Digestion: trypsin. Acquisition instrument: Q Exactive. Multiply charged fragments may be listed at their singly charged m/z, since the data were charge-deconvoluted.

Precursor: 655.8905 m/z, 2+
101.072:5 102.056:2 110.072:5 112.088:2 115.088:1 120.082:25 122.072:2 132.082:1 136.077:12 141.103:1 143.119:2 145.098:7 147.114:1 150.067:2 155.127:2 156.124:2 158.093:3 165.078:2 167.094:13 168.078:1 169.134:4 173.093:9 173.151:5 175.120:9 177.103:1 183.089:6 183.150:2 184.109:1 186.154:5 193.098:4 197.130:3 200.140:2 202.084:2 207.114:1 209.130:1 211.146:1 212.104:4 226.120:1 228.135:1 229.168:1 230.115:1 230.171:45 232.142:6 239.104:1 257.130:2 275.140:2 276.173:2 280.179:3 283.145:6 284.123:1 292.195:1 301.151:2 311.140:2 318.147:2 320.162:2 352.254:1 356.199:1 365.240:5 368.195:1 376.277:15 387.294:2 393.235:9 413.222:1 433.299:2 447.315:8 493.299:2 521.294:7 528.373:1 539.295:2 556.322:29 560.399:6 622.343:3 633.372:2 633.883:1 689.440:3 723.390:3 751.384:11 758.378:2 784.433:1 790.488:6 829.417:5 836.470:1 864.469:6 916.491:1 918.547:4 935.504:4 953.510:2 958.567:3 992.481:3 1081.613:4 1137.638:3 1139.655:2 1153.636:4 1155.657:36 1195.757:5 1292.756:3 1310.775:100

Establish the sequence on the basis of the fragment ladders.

The precursor's neutral mass is 1309.766 Da, given m/z 655.8905 and charge 2+.

The y series is read from the C-terminus and starts from water plus a proton (19.018):
y1 376.277: +357.259 = K(+229.16)
y2 447.315: +71.038 = A
y3 560.399: +113.084 = L/I
y4 689.440: +129.041 = E
y5 790.488: +101.048 = T
y6 918.547: +128.059 = Q
Going from the last y ion to the whole peptide (MH+): 392.23 = Y with the terminal +229.16

The b ladder begins at 1.007 (a proton) and is read from the N-terminus:
b1 393.235: +392.228 = Y with the terminal +229.16
b2 521.294: +128.059 = Q
b3 622.343: +101.049 = T
b4 751.384: +129.041 = E
b5 864.469: +113.085 = L/I
b6 935.504: +71.035 = A
From the final b ion to the whole peptide (MH+ minus water): 357.26 = K(+229.16)

The matched peptide is (+229.16)-YQTEIAK(+229.16), calculated mass 1309.765 Da. These steps cannot tell L from I.

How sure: confident
Peak identities: 1310.78 is parent | 230.17 is tag ion | 376.28 is y1 | 136.08 is Y immonium | 751.38 is b4 | 393.24 is b1 | 447.32 is y2 | 521.29 is b2 | 790.49 is y5 | 864.47 is b5 | 560.40 is y3 | 365.24 is a1 | 101.07 is Q immonium | 918.55 is y6 | 935.50 is b6 | 689.44 is y4 | 622.34 is b3 | 723.39 is a4 | 493.30 is a2 | 102.06 is E immonium | 836.47 is a5